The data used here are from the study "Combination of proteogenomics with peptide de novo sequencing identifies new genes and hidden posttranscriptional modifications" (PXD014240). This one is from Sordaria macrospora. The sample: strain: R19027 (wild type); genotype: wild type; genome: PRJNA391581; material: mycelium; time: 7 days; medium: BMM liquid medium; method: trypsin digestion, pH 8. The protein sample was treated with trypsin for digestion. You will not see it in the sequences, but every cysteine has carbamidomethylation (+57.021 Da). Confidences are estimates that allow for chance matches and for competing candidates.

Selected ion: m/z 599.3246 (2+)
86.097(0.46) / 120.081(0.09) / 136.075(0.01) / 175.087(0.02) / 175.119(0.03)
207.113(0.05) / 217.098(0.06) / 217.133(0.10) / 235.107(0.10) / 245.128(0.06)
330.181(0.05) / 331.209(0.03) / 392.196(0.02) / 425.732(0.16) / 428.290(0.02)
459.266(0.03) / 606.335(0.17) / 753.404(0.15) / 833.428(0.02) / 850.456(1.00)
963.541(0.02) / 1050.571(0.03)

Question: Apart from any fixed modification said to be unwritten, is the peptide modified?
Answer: No, nothing to report.

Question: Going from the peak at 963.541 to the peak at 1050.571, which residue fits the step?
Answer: A difference of 87.030 is observed; it matches serine (S), residue mass 87.032.

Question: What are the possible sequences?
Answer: FSIPFFQGVR - 0.99

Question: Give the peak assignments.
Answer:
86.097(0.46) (Imm-L/I) / 120.081(0.09) (Imm-F) / 136.075(0.01) (?) / 175.087(0.02) (?) / 175.119(0.03) (y1)
207.113(0.05) (a2) / 217.098(0.06) (b2-H2O) / 217.133(0.10) (int. PF-CO) / 235.107(0.10) (b2) / 245.128(0.06) (int. PF)
330.181(0.05) (b3-H2O) / 331.209(0.03) (y3) / 392.196(0.02) (int. PFF) / 425.732(0.16) (y7(2+)) / 428.290(0.02) (?)
459.266(0.03) (y4) / 606.335(0.17) (y5) / 753.404(0.15) (y6) / 833.428(0.02) (y7-NH3) / 850.456(1.00) (y7)
963.541(0.02) (y8) / 1050.571(0.03) (y9)

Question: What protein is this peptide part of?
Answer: Fe2OG dioxygenase domain-containing protein (SMACR_05760, A0A8S8ZJZ9), residues 274 to 283.

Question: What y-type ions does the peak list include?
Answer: y1, y3, y4, y5, y6, y7, y8 and y9.